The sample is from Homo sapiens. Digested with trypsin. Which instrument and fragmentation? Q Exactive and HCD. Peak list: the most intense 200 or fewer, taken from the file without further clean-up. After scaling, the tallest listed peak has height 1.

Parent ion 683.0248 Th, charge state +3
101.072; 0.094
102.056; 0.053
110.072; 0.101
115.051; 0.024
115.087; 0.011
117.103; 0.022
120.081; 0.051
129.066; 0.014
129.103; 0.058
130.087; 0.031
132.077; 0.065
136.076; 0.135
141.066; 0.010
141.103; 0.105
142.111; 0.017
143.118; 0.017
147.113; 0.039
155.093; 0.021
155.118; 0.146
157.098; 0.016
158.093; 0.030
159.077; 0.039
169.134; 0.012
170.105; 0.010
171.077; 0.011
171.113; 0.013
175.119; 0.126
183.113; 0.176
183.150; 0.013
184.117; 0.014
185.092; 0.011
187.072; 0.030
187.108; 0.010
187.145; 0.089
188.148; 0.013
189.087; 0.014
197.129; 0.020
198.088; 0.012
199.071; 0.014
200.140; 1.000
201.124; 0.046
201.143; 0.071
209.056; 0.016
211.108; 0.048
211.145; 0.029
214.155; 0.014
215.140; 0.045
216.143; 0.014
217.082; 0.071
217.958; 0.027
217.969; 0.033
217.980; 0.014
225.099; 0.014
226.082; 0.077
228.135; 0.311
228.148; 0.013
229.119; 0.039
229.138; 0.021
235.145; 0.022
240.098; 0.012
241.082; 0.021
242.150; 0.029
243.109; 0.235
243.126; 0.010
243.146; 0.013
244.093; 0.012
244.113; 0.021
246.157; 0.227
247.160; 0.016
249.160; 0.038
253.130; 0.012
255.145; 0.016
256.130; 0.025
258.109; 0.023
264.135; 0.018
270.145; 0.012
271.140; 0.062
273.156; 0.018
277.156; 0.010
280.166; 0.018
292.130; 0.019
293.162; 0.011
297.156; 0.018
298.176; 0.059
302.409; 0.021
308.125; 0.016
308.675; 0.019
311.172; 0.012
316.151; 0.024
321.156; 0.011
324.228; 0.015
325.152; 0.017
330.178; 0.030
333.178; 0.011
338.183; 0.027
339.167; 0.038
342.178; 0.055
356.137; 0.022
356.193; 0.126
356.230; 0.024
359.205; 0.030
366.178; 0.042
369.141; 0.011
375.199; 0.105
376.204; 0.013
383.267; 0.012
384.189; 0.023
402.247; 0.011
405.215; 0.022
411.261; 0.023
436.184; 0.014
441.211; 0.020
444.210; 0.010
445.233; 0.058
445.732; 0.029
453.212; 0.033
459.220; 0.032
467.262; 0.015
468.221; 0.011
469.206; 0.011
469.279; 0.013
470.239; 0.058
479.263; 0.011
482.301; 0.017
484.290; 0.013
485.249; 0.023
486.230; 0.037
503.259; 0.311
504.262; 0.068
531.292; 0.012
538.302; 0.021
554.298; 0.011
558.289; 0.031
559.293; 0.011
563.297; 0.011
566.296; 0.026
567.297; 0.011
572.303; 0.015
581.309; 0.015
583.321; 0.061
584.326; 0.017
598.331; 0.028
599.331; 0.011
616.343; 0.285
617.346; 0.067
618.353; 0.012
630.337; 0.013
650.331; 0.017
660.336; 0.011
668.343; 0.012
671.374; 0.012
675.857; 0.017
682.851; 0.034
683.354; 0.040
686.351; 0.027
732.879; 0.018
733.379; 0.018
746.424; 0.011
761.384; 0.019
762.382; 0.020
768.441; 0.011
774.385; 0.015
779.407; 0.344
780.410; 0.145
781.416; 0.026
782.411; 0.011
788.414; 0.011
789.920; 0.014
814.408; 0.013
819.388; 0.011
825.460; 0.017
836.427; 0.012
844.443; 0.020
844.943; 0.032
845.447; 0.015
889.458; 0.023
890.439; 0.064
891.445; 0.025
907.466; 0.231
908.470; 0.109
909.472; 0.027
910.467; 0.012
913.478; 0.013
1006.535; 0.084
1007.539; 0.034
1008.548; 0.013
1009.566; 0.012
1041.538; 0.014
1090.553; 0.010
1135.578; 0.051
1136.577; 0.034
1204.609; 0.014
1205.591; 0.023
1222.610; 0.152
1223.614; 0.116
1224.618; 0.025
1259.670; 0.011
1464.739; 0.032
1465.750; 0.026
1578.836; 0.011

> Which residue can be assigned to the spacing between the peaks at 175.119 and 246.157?
Subtraction gives 71.038, which matches the residue mass of alanine (A) (71.037).

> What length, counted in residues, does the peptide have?
A total of 16 residues.

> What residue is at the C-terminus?
Arginine, i.e. R.

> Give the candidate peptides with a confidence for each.
NINQLK[+114.0429]SEVQYIQEAR - very high

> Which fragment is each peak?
[(175.119, "y1"), (246.157, "y2"), (375.199, "y3"), (503.259, "y4"), (616.343, "y5"), (308.675, "y5++"), (779.407, "y6"), (907.466, "y7"), (1006.535, "y8"), (1135.578, "y9"), (1222.610, "y10"), (1464.739, "y11"), (732.879, "y11++"), (228.135, "b2"), (342.178, "b3"), (470.239, "b4"), (583.321, "b5"), (825.460, "b6"), (1041.538, "b8"), (158.093, "y1-NH3"), (228.148, "y2-H2O"), (485.249, "y4-H2O"), (486.230, "y4-NH3"), (243.126, "y4-H2O++"), (598.331, "y5-H2O"), (762.382, "y6-NH3"), (889.458, "y7-H2O"), (890.439, "y7-NH3"), (445.233, "y7-H2O++"), (1204.609, "y10-H2O"), (1205.591, "y10-NH3"), (844.443, "y13-H2O++"), (844.943, "y13-NH3++"), (211.108, "b2-NH3"), (325.152, "b3-NH3"), (453.212, "b4-NH3"), (566.296, "b5-NH3"), (200.140, "a2"), (189.087, "internal SE-CO"), (199.071, "internal SE-H2O"), (201.124, "internal EV-CO"), (214.155, "internal QL-CO"), (217.082, "internal SE"), (229.119, "internal EV"), (240.098, "internal QE-H2O"), (242.150, "internal QL"), (243.109, "internal NQ"), (249.160, "internal YI-CO"), (258.109, "internal QE"), (264.135, "internal QY-CO"), (277.156, "internal YI"), (292.130, "internal QY"), (316.151, "internal SEV"), (330.178, "internal K[+114.0429]S"), (356.193, "internal INQ"), (356.230, "internal LK[+114.0429]"), (405.215, "internal QYI"), (441.211, "internal K[+114.0429]SE-H2O"), (444.210, "internal SEVQ"), (459.220, "internal K[+114.0429]SE"), (469.279, "internal INQL"), (484.290, "internal QLK[+114.0429]"), (558.289, "internal K[+114.0429]SEV"), (572.303, "internal LK[+114.0429]SE"), (101.072, "imm Q"), (102.056, "imm E"), (136.076, "imm Y"), (201.143, "a2 M+1"), (229.138, "b2 M+1"), (247.160, "y2 M+1"), (376.204, "y3 M+1"), (445.732, "y7-H2O++ M+1"), (504.262, "y4 M+1"), (559.293, "internal K[+114.0429]SEV M+1"), (567.297, "b5-NH3 M+1"), (584.326, "b5 M+1"), (599.331, "y5-H2O M+1"), (617.346, "y5 M+1"), (618.353, "y5 M+2"), (733.379, "y11++ M+1"), (780.410, "y6 M+1"), (781.416, "y6 M+2"), (845.447, "y13-NH3++ M+1"), (891.445, "y7-NH3 M+1"), (908.470, "y7 M+1"), (909.472, "y7 M+2"), (910.467, "y7 M+3"), (1007.539, "y8 M+1"), (1008.548, "y8 M+2"), (1136.577, "y9 M+1"), (1223.614, "y10 M+1"), (1224.618, "y10 M+2"), (1465.750, "y11 M+1")]